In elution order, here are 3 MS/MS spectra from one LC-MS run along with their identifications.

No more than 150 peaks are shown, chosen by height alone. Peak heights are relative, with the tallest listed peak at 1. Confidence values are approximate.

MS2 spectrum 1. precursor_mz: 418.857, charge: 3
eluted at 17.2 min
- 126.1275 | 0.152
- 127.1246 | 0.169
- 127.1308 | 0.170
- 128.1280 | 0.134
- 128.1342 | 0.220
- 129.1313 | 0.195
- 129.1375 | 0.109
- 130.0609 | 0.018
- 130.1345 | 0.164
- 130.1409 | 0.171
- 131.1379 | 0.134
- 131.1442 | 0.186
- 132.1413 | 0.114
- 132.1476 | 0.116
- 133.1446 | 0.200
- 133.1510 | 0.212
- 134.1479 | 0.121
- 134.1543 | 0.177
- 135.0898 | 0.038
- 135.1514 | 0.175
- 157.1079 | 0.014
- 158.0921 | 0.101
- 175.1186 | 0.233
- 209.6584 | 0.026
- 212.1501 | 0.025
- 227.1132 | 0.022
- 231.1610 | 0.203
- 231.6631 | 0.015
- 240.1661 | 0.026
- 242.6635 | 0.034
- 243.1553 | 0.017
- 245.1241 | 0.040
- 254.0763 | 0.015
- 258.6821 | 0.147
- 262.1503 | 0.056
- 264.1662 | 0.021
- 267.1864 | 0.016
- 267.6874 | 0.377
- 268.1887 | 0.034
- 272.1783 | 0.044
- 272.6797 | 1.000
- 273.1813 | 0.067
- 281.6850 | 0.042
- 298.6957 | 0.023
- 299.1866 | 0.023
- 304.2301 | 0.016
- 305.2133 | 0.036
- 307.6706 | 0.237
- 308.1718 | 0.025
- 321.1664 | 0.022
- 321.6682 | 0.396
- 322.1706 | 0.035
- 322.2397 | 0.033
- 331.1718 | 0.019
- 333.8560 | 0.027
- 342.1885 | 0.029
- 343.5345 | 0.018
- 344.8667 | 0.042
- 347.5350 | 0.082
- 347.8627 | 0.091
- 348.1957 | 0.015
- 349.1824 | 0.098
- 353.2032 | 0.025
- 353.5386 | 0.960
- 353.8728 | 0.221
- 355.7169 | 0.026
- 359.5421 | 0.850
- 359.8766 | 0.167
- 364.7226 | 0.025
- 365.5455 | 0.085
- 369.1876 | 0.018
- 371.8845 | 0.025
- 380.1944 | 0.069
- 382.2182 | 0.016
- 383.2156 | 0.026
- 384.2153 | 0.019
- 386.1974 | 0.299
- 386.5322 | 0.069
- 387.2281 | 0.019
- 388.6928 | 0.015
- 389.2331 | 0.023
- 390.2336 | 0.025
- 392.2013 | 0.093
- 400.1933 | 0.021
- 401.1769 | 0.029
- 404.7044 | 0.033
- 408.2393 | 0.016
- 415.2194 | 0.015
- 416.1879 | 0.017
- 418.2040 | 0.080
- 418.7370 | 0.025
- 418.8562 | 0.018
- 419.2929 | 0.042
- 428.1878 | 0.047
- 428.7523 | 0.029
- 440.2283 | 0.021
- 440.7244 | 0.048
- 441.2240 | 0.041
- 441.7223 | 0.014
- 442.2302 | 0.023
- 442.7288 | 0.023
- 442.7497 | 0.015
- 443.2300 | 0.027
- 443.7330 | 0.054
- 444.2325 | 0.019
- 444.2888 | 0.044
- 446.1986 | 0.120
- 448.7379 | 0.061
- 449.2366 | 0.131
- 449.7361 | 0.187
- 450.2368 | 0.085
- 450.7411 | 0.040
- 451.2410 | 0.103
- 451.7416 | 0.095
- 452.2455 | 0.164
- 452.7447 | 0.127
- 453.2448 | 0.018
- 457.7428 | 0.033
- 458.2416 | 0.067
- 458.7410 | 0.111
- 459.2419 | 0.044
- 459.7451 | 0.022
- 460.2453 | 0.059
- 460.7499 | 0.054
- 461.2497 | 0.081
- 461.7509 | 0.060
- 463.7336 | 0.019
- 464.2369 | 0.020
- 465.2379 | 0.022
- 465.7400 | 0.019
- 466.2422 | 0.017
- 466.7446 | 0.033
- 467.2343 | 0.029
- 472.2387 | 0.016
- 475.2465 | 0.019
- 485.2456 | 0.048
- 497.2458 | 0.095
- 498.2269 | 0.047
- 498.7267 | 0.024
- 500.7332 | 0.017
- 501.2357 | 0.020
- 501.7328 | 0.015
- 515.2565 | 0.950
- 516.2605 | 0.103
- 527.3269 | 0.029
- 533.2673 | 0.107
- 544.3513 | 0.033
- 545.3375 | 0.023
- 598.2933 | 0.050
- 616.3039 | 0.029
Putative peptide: (tmtpro)-RT(ph)PS(ph)SSR
Estimated confidence: 0.95
Close rivals: none
PTMs: a TMTpro tag on the N-terminus, phosphorylation on T2 and phosphorylation on S4 | Molecular formula: C38[13C]7H82N14[15N]2O21P2 | Explained intensity: 48% | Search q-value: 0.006 | Source protein: Serine/arginine-rich splicing factor 11 (SRSF11, Q05519) | Position in protein: 259-265
Ions assigned: 126.1275 reporter ion; 127.1246 reporter ion; 127.1308 reporter ion; 128.1280 reporter ion; 128.1342 reporter ion; 129.1313 reporter ion; 129.1375 reporter ion; 130.1345 reporter ion; 130.1409 reporter ion; 131.1379 reporter ion; 131.1442 reporter ion; 132.1413 reporter ion; 132.1476 reporter ion; 133.1446 reporter ion; 133.1510 reporter ion; 134.1479 reporter ion; 134.1543 reporter ion; 135.1514 reporter ion; 157.1079 y(1)-H2O; 158.0921 y(1)-NH3; 175.1186 y(1); 231.1610 b(1)^2; 231.6631 b(1)^2+i; 245.1241 y(2)-NH3; 262.1503 y(2); 272.6797 b(2)-H3PO4^2; 273.1813 b(2)-H3PO4^2+i; 305.2133 tag ion; 321.6682 b(2)^2; 322.1706 b(2)^2+i; 331.1718 y(3)-H2O; 349.1824 y(3); 386.1974 precursor-H3PO4^3; 386.5322 precursor-H3PO4^3+i; 404.7044 b(4)-H3PO4^2; 418.8562 precursor^3; 515.2565 y(5)-H3PO4; 516.2605 y(5)-H3PO4+i; 544.3513 b(2)-H3PO4

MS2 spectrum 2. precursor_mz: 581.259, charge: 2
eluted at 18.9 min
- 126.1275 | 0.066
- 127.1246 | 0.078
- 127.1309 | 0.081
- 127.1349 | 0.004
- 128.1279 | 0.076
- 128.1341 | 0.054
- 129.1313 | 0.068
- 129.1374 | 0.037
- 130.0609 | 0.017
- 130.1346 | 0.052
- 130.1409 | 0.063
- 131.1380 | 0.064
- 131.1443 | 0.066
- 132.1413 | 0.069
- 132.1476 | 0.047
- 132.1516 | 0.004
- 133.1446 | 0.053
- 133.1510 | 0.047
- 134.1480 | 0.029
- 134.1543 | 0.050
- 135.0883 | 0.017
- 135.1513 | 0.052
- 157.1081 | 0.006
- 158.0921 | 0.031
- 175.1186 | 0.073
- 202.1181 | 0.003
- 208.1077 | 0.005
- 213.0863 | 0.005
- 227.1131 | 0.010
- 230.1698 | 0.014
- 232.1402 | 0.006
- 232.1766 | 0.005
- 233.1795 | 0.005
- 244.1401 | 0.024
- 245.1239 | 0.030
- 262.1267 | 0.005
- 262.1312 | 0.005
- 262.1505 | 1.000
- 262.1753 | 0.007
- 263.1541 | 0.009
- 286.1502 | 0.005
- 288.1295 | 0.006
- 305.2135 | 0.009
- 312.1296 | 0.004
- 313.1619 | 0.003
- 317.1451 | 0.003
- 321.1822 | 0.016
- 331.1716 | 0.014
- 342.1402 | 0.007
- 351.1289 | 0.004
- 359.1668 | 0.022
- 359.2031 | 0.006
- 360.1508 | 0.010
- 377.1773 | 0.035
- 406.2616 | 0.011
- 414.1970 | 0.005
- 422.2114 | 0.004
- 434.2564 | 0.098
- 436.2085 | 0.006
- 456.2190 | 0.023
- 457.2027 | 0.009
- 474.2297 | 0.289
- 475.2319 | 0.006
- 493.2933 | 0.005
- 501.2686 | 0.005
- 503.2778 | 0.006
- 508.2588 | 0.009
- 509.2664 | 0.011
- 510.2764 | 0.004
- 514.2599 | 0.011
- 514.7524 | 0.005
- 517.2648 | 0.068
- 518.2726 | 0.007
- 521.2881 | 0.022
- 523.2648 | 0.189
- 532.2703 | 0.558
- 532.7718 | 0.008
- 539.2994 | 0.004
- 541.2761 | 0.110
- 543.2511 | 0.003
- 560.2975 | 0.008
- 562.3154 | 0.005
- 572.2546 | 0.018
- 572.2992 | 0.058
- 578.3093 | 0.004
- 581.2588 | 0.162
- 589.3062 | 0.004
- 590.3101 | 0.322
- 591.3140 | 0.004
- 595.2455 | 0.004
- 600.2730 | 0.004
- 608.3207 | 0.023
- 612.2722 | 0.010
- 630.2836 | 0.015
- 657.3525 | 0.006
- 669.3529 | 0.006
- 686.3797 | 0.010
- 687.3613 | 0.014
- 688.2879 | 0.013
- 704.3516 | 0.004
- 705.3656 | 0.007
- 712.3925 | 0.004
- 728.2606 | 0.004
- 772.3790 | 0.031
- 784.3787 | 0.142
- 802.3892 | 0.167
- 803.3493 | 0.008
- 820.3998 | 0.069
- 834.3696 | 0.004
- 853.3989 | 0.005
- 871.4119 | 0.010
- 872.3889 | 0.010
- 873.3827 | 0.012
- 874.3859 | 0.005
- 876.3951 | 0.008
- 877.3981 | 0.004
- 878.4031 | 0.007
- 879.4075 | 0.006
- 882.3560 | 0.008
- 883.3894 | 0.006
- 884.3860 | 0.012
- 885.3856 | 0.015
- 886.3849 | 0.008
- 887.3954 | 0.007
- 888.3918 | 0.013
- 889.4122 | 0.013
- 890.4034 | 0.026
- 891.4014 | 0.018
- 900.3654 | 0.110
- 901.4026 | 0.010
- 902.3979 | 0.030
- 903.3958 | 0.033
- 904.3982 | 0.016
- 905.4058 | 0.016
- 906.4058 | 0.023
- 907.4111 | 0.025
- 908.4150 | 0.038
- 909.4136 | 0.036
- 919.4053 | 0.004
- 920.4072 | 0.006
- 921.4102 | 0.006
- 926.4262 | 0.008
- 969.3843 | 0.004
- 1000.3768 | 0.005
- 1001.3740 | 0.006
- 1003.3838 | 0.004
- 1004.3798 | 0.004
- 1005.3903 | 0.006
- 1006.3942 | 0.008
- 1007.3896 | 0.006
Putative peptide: (tmtpro)-SES(ph)PDSR
Estimated confidence: 0.90
Close rivals: (tmtpro)-ESS(ph)PDSR (confidence 0.10)
PTMs: a TMTpro tag on the N-terminus and phosphorylation on S3 | Molecular formula: C37[13C]7H74N11[15N]2O21P | Explained intensity: 72% | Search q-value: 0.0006 | Source protein: Krueppel-like factor 12 (KLF12, Q9Y4X4) | Position in protein: 306-312
Ions assigned (top candidate): 126.1275 reporter ion; 127.1246 reporter ion; 127.1309 reporter ion; 127.1349 reporter ion; 128.1279 reporter ion; 128.1341 reporter ion; 129.1313 reporter ion; 129.1374 reporter ion; 130.1346 reporter ion; 130.1409 reporter ion; 131.1380 reporter ion; 131.1443 reporter ion; 132.1413 reporter ion; 132.1476 reporter ion; 132.1516 reporter ion; 133.1446 reporter ion; 133.1510 reporter ion; 134.1480 reporter ion; 134.1543 reporter ion; 135.1513 reporter ion; 157.1081 y(1)-H2O; 158.0921 y(1)-NH3; 175.1186 y(1); 213.0863 internal PD; 244.1401 y(2)-H2O; 245.1239 y(2)-NH3; 262.1505 y(2); 263.1541 y(2)+i; 305.2135 tag ion; 359.1668 y(3)-H2O; 360.1508 y(3)-NH3; 377.1773 y(3); 456.2190 y(4)-H2O; 457.2027 y(4)-NH3; 474.2297 y(4); 475.2319 y(4)+i; 493.2933 a(2); 503.2778 b(2)-H2O; 521.2881 b(2); 532.2703 precursor-H3PO4^2; 532.7718 precursor-H3PO4^2+i; 543.2511 y(5)-H3PO4; 572.2546 precursor-H2O^2; 581.2588 precursor^2; 590.3101 b(3)-H3PO4; 591.3140 b(3)-H3PO4+i; 687.3613 b(4)-H3PO4; 688.2879 b(3); 802.3892 b(5)-H3PO4; 882.3560 b(5)-H2O; 889.4122 b(6)-H3PO4; 900.3654 b(5); 969.3843 b(6)-H2O

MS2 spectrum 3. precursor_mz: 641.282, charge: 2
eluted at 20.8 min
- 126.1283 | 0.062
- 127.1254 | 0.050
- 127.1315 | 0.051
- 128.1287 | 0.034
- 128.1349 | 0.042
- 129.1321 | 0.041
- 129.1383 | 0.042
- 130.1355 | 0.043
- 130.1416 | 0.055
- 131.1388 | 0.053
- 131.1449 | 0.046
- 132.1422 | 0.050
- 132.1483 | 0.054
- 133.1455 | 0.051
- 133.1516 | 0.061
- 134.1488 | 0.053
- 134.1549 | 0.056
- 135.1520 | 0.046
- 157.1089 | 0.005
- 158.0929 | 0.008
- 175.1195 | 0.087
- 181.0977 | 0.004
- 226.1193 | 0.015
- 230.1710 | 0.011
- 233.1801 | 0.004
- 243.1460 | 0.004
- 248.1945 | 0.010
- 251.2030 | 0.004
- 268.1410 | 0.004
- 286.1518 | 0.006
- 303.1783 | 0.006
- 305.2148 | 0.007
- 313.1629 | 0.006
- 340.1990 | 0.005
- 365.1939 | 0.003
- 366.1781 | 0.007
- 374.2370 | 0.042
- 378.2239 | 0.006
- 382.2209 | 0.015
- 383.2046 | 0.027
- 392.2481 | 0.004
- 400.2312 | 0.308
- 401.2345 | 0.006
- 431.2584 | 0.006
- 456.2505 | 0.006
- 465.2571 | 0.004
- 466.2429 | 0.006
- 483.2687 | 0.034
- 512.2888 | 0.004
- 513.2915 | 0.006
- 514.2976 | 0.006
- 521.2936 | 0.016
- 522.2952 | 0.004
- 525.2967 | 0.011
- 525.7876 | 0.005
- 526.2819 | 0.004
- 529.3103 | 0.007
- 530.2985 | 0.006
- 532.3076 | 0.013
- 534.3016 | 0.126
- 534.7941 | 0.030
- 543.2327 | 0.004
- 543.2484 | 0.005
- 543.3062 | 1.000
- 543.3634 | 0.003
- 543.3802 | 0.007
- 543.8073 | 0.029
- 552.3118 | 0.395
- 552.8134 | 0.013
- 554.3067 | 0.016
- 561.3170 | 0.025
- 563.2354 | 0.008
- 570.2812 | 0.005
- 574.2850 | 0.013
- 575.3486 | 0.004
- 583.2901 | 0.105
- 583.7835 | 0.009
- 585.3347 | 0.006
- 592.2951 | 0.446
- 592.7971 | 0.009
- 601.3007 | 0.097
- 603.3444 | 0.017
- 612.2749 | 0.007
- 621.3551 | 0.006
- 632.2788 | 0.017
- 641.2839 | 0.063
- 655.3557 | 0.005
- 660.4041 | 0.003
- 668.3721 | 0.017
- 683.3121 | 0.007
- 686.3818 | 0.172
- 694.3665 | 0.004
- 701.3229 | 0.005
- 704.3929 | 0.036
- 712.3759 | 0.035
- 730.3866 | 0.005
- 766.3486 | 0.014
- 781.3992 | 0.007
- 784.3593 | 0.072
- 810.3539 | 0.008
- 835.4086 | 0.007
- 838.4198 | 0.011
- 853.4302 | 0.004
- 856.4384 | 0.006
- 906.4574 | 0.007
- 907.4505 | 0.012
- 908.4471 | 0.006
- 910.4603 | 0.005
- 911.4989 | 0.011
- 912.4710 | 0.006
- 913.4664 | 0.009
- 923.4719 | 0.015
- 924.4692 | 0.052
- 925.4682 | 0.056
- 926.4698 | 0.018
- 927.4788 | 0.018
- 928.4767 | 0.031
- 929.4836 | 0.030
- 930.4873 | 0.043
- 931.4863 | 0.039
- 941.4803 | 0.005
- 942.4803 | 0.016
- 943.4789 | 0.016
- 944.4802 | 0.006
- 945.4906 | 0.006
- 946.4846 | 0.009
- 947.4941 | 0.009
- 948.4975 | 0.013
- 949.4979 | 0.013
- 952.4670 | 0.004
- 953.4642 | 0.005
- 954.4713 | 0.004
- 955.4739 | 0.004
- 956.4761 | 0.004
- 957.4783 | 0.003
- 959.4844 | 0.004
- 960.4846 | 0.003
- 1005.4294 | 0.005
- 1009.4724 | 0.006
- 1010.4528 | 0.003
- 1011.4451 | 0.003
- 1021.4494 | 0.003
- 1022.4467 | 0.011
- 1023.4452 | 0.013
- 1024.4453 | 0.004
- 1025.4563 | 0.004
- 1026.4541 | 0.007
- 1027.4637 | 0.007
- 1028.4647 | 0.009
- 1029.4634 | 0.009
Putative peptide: (tmtpro)-S(ph)GTAT(ph)PQR
Estimated confidence: 0.98
Close rivals: none
PTMs: a TMTpro tag on the N-terminus, phosphorylation on S1 and phosphorylation on T5 | Molecular formula: C40[13C]7H83N13[15N]2O22P2 | Explained intensity: 42% | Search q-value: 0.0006 | Source protein: 5'-AMP-activated protein kinase catalytic subunit alpha-1 (PRKAA1, Q13131) | Position in protein: 486-493
Ions assigned: 126.1283 reporter ion; 127.1254 reporter ion; 127.1315 reporter ion; 128.1287 reporter ion; 128.1349 reporter ion; 129.1321 reporter ion; 129.1383 reporter ion; 130.1355 reporter ion; 130.1416 reporter ion; 131.1388 reporter ion; 131.1449 reporter ion; 132.1422 reporter ion; 132.1483 reporter ion; 133.1455 reporter ion; 133.1516 reporter ion; 134.1488 reporter ion; 134.1549 reporter ion; 135.1520 reporter ion; 157.1089 y(1)-H2O; 158.0929 y(1)-NH3; 175.1195 y(1); 286.1518 y(2)-NH3; 303.1783 y(2); 305.2148 tag ion; 382.2209 y(3)-H2O; 383.2046 y(3)-NH3; 400.2312 y(3); 401.2345 y(3)+i; 431.2584 b(2)-H3PO4; 483.2687 y(4)-H3PO4; 532.3076 b(3)-H3PO4; 554.3067 y(5)-H3PO4; 563.2354 y(4)-H2O; 592.2951 precursor-H3PO4^2; 592.7971 precursor-H3PO4^2+i; 603.3444 b(4)-H3PO4; 612.2749 b(3)-H2O; 632.2788 precursor-H2O^2; 641.2839 precursor^2; 655.3557 y(6)-H3PO4; 683.3121 b(4)-H2O; 701.3229 b(4); 712.3759 y(7)-H3PO4; 784.3593 b(5)-H3PO4; 810.3539 y(7); 1009.4724 b(7)-H3PO4

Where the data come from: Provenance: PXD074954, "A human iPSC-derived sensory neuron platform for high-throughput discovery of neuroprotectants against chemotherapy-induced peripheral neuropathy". Material from Homo sapiens was analysed. Recorded for this sample: run type: fraction series; extract: Fe-NTA phosphopeptide enrichment; fraction: 17. The proteins had been digested by trypsin. The instrument was Orbitrap Ascend, and the fragmentation method was HCD.